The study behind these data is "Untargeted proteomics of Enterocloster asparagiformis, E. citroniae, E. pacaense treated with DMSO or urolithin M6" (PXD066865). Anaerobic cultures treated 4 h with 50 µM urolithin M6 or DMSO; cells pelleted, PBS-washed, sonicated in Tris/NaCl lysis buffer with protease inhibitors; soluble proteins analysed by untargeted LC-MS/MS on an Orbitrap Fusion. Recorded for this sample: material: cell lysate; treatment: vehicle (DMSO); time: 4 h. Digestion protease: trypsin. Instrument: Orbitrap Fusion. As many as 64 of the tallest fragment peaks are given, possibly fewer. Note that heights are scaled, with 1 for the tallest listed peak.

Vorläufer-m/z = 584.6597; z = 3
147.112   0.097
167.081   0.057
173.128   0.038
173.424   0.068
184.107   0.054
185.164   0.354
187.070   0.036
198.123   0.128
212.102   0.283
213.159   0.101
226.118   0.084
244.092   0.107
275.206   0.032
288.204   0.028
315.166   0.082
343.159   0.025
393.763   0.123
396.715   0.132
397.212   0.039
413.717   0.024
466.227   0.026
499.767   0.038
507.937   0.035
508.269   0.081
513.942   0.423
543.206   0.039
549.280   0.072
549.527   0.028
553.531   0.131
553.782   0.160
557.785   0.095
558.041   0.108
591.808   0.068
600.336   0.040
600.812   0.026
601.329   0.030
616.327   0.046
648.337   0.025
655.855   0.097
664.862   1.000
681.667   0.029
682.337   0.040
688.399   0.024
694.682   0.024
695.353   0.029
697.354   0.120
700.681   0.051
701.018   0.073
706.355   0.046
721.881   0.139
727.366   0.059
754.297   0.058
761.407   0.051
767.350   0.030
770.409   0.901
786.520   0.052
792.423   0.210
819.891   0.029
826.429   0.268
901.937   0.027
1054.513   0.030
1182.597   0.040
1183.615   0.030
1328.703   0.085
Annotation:
y1+ +K: 147.112
y2+ +K: 275.206
y6+: 786.520
y6++: 393.763
y10++: 616.327
y11+ +P: 1328.703
y11++: 664.862
y12++ +N: 721.881
y13++ +P: 770.409
y13+++: 513.942
b2+ +VI: 213.159
y11-H2O++: 655.855
y13-H2O++: 761.407
a2+: 185.164
int PN-CO: 184.107
int PN: 212.102
int QD: 244.092
int PSQDD: 543.206
Potential peptides: {"VIPNPSQDDIRELKK": "high"}
Mods: none | Elemental formula: C76H130N22O25 | Calculated mass: 1750.9577 Da | Precursor mass error: -0.3 ppm | Intensity explained: 58% | Cleavages seen: 7 of 14 | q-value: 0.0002 | Order taken from the database: V1-I2, S6-D9, I10-L13